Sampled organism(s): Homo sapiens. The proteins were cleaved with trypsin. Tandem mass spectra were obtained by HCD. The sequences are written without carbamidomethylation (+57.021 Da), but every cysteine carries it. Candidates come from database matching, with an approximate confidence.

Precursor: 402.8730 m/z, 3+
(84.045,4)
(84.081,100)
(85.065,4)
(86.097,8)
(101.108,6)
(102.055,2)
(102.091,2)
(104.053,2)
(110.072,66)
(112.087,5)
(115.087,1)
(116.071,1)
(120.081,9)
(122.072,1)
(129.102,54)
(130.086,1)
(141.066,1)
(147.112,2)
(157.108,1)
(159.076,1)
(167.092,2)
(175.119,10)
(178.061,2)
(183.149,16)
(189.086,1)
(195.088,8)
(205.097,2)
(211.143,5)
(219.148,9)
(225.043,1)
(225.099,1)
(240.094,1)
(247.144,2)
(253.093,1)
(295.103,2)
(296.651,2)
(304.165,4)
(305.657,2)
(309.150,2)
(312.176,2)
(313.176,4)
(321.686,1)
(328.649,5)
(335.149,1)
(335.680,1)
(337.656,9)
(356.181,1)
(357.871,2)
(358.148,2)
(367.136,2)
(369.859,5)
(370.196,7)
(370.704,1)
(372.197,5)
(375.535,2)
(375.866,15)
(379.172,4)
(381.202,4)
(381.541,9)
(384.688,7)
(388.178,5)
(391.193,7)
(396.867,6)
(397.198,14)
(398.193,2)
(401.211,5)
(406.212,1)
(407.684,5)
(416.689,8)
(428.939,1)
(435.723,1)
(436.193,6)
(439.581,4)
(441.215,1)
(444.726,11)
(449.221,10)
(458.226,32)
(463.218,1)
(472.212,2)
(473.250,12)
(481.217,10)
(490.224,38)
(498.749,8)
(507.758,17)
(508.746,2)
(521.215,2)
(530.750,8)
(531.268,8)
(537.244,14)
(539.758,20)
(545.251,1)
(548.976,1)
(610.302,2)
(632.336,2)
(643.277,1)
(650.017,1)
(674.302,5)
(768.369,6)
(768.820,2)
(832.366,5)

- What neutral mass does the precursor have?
  (m/z − 1.00728) × 3 = 1205.597 Da.

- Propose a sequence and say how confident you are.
  KVFGTHTNM(ox)R (prob. 99%)

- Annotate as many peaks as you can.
  y1	175.119
y3	436.193
y4	537.244
y5	674.302
y5²⁺	337.656
y6²⁺	388.178
y7	832.366
y7²⁺	416.689
y8²⁺	490.224
y9²⁺	539.758
y1-H2O	157.108
y3-CH4SO	372.197
y4-CH4SO	473.250
y5-CH4SO	610.302
y5-CH4SO²⁺	305.657
y5-H2O²⁺	328.649
y6-CH4SO²⁺	356.181
y6-H2O²⁺	379.172
y7-CH4SO	768.369
y7-CH4SO²⁺	384.688
y7-H2O²⁺	407.684
y8-CH4SO²⁺	458.226
y8-H2O²⁺	481.217
y9-CH4SO²⁺	507.758
y9-H2O²⁺	530.750
b2-NH3	211.143
a1	101.108
precursor-CH4SO³⁺	381.541
precursor-H2O³⁺	396.867
precursor-NH3³⁺	397.198
internal-VFG	304.165
imm(K-NH3)	84.081
imm(M)	104.053
imm(H)	110.072
imm(R-NH3)	112.087
imm(F)	120.081

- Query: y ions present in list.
  y1, y3, y4, y5, y6, y7, y8 and y9.